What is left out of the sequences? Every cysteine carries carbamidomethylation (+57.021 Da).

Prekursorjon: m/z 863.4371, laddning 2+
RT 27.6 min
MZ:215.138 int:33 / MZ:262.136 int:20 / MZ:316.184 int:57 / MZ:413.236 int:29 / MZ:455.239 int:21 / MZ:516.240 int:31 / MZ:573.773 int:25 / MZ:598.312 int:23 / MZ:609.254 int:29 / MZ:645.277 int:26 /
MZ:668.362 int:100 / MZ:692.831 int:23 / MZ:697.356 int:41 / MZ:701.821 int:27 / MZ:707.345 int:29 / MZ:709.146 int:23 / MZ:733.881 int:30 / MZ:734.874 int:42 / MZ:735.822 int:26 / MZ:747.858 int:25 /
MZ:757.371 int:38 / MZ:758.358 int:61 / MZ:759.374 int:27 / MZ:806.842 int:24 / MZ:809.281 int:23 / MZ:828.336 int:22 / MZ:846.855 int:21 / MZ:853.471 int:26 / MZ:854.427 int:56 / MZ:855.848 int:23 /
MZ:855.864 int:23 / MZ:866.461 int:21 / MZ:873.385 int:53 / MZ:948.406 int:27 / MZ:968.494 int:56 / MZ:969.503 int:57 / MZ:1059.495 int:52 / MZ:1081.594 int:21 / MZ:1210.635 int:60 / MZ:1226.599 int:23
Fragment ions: 215.138 is y2 | 316.184 is y3 | 413.236 is y4 | 668.362 is y7 | 853.471 is y9 | 968.494 is y10 | 1081.594 is y11 | 1210.635 is y12 | 733.881 is y14^2+ | 516.240 is b5 | 645.277 is b6 | 758.358 is b7 | 873.385 is b8 | 1226.599 is b12 | 747.858 is b15-NH3^2+ | 854.427 is parent-H2O^2+ | 969.503 is y10 isotope
Putative peptide: STAQQELDGKPASPTPV
Confidence: confident
Precursor error: +0.9 ppm; Intensity explained: 54%; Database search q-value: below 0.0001; Protein: Coatomer subunit beta' (COPB2, P35606)

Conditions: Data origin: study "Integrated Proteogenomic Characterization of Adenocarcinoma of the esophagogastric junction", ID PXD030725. The sample comes from Homo sapiens. Proteins were proteolysed with trypsin. Instrument | autoflex.